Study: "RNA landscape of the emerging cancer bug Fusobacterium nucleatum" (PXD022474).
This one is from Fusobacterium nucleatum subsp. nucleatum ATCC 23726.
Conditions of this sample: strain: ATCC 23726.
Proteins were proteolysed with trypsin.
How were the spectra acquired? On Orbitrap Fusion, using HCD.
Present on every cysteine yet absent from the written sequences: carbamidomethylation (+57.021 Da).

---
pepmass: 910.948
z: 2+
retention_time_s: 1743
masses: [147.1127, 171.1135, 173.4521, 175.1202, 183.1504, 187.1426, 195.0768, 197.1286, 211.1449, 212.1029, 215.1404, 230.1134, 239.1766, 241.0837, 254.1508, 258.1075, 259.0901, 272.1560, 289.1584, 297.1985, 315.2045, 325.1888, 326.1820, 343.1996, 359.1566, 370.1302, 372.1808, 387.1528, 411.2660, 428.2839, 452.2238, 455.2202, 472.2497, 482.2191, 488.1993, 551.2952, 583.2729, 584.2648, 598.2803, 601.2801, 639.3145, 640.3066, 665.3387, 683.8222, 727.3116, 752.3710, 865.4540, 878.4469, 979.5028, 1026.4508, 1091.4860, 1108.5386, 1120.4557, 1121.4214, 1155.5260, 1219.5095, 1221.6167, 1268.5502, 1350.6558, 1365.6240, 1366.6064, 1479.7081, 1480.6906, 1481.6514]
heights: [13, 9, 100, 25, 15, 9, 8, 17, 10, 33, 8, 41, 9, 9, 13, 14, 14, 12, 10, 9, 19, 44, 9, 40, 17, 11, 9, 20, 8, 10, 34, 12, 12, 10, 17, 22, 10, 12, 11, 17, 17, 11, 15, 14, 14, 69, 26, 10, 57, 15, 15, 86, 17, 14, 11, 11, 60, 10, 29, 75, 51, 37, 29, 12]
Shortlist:
1. IGTALPLEEEETM[Dioxidation]EVK (prob. 40%)
Ions assigned:
* 147.11 = y1
* 171.11 = b2
* 254.15 = b3-H2O
* 272.16 = b3
* 315.20 = a4
* 325.19 = b4-H2O
* 343.20 = b4
* 639.31 = y5
* 1268.55 = y10
* 1365.62 = y11